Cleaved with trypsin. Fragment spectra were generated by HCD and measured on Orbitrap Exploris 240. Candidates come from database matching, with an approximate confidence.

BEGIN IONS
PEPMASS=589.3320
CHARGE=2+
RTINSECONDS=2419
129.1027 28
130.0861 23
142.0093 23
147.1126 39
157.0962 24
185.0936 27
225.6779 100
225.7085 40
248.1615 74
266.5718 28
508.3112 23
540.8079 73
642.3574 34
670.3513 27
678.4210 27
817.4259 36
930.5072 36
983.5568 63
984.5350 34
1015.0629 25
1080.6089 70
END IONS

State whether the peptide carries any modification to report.
No modifications to list.

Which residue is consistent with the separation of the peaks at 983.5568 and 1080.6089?
It works out to 97.0521, which fits proline (P) (residue mass 97.0528).

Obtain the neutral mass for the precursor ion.
Computed: 1176.649 Da. Method: (m/z − 1.00728) × 2.

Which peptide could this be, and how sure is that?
{"PPSFAGIFLTK": "99%"}

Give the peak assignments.
* 248.1615 = y2+
* 540.8079 = y10++
* 1080.6089 = y10+
* 983.5568 = y9+
* 147.1126 = y1+
* 930.5072 = b9+
* 817.4259 = b8+
* 642.3574 = a7+
* 129.1027 = y1-H2O+
* 670.3513 = b7+
* 185.0936 = internal PS
* 678.4210 = y6+
* 157.0962 = internal PS-CO
* 130.0861 = y1-NH3+
* 508.3112 = y4+

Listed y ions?
y1, y2, y4, y6, y9 and y10.

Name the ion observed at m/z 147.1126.
The peak at m/z 147.1126 comes from y1+, that is, the last residue (K), charge 1+.